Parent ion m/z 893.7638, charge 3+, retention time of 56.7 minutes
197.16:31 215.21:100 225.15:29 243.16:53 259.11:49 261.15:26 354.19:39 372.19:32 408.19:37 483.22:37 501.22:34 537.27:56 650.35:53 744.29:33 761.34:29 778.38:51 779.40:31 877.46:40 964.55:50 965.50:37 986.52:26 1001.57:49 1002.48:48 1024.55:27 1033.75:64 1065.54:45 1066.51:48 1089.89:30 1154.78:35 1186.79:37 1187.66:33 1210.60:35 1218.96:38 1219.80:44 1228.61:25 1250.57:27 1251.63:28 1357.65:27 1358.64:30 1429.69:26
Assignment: ELEEISERLEEAGGATSVQIEM[Oxidation]NK with an M+1 precursor 30% / ELEEISERLEEAGGATSVQ[Deamidated]IEM[Oxidation]NK 20%
Annotation, assuming the first: a2 = 215.21, b2-H2O = 225.15, b2 = 243.16, y2 = 261.15, b3-H2O = 354.19, b3 = 372.19, y3 = 408.19, b4-H2O or y8^2 = 483.22, b4 = 501.22, y4 = 537.27, y5 = 650.35, y6-NH3 = 761.34, y6 = 778.38, y6 13C = 779.40, y7 = 877.46, y8 = 964.55, y8 13C = 965.50, b8 = 986.52, y9 = 1065.54, y20^2 = 1089.89, b10-H2O = 1210.60, y22^2 = 1218.96, b10 = 1228.61, y12 = 1250.57, b11 = 1357.65

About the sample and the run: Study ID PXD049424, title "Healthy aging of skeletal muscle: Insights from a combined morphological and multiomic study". Sample origin: Homo sapiens. Sample conditions: material: skeletal muscle biopsy; clinical group: healthy (no neuromuscular disorder); extract: whole tissue protein lysate, tryptic digest. Protein digestion was performed with trypsin. The peptide ions were fragmented by HCD; the mass spectrometer was Orbitrap Fusion Lumos. Fragment tolerance: 0.5 m/z.